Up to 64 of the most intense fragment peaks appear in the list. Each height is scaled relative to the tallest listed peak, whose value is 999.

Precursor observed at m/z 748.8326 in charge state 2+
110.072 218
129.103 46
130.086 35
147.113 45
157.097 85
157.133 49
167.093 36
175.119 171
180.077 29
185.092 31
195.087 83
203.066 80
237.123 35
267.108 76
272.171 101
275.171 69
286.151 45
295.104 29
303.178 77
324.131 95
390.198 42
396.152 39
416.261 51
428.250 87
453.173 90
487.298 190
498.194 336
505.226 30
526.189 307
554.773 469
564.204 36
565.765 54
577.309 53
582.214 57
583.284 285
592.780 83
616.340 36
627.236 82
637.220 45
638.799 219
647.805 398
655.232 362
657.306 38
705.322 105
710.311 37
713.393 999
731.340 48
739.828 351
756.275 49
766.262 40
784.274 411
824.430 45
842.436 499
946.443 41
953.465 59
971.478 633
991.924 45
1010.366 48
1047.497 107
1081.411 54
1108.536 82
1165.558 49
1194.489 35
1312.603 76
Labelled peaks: 175.119 [y1+]; 303.178 [y2+]; 416.261 [y3+]; 487.298 [y4+]; 616.340 [y5+]; 713.393 [y6+]; 842.436 [y7+]; 971.478 [y8+]; 1108.536 [y9+]; 554.773 [y9++]; 1165.558 [y10+]; 583.284 [y10++]; 647.805 [y11++]; 705.322 [y12++]; 203.066 [b2+]; 526.189 [b5+]; 655.232 [b6+]; 784.274 [b7+]; 1010.366 [b9+]; 1081.411 [b10+]; 1194.489 [b11+]; 286.151 [y2-NH3+]; 824.430 [y7-H2O+]; 953.465 [y8-H2O+]; 638.799 [y11-H2O++]; 637.220 [b6-H2O+]; 766.262 [b7-H2O+]; 498.194 [a5+]; 627.236 [a6+]; 756.275 [a7+]; 739.828 [p-H2O++]; 167.093 [int GH-CO]; 195.087 [int GH]; 267.108 [int HE]; 324.131 [int EGH]; 396.152 [int HEE]; 453.173 [int EGHE]; 110.072 [imm H]
Possible peptides: {"SDEGHEEPEALQR": "very strong, 99%"}
Elemental formula: C60H93N19O26; Monoisotopic mass: 1495.6539 Da; Precursor error: -2.2 ppm; Cleavages seen: 12 of 12; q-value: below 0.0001; Measured neutral mass: 1495.651 Da; Residues the ladder does not order: none

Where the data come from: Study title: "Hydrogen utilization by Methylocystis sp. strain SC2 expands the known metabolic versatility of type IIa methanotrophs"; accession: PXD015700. Sample origin: Methylocystis hydrogenophila. The sample: strain: SC2; material: cells. The enzyme used for digestion was trypsin. Instrument for these spectra: Q Exactive.